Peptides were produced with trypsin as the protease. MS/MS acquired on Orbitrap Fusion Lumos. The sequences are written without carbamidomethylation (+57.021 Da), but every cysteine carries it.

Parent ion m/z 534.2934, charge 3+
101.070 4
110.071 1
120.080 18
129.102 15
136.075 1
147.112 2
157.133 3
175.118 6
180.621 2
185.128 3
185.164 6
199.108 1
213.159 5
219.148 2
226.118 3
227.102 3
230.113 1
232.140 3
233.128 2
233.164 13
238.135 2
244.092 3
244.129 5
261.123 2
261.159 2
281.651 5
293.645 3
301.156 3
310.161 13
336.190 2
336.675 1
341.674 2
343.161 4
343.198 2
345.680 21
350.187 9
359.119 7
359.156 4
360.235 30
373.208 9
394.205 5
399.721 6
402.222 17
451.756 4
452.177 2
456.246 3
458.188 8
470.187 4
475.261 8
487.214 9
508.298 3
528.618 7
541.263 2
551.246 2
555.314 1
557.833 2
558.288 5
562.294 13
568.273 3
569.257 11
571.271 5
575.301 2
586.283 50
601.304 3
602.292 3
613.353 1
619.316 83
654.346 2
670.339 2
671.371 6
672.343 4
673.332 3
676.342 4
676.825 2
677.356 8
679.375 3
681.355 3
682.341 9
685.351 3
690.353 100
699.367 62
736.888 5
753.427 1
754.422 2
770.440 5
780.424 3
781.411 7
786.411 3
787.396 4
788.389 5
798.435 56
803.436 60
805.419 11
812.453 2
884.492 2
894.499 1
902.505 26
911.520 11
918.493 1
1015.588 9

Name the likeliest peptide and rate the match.
KDDQVIVLAGSDKGR (99%)

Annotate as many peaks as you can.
{"y7": 690.35, "y6": 619.32, "b6": 699.37, "y8": 803.44, "b7": 798.44, "b5": 586.28, "y3": 360.24, "y9": 902.51, "y7(2+)": 345.68, "y8(2+)": 402.22, "y5": 562.29, "y6(2+)": 310.16, "b8": 911.52, "b5-NH3": 569.26, "b4": 487.21, "b6(2+)": 350.19, "y10": 1015.59, "b6-NH3": 682.34, "int DDQV": 458.19, "y4": 475.26, "int DDQ": 359.12, "b7-NH3": 781.41, "precursor-NH3(3+)": 528.62, "y1": 175.12, "int VI-CO": 185.16, "b7(2+)": 399.72, "a6": 671.37, "a7": 770.44, "int VI": 213.16, "y14(2+)": 736.89, "y5(2+)": 281.65, "a5": 558.29, "b2": 244.13, "y9(2+)": 451.76, "y7-H2O": 672.34, "b4-NH3": 470.19, "int DQV": 343.16, "Q immonium": 101.07, "b3": 359.16, "y10(2+)": 508.30, "int DQ": 244.09, "y2": 232.14, "int LA": 185.13, "y7-NH3": 673.33, "b5-H2O": 568.27, "b5(2+)": 293.65, "y8-NH3": 786.41, "y6-H2O": 601.30, "y6-NH3": 602.29, "b2-H2O": 226.12, "y6-H2O(2+)": 301.16, "b2-NH3": 227.10, "b7-H2O": 780.42, "int LA-CO": 157.13, "b6-H2O": 681.36, "int DQVI": 456.25, "y13(2+)": 679.38, "y3(2+)": 180.62, "y4(2+)": 238.14, "y11(2+)": 557.83, "b6-NH3(2+)": 341.67, "y9-H2O": 884.49, "y7-H2O(2+)": 336.68, "b8-NH3": 894.50, "y12-NH3(2+)": 613.35}

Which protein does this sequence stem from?
Large ribosomal subunit protein uL24 (rplX, A0A0S3UJ97), residues 15 to 29.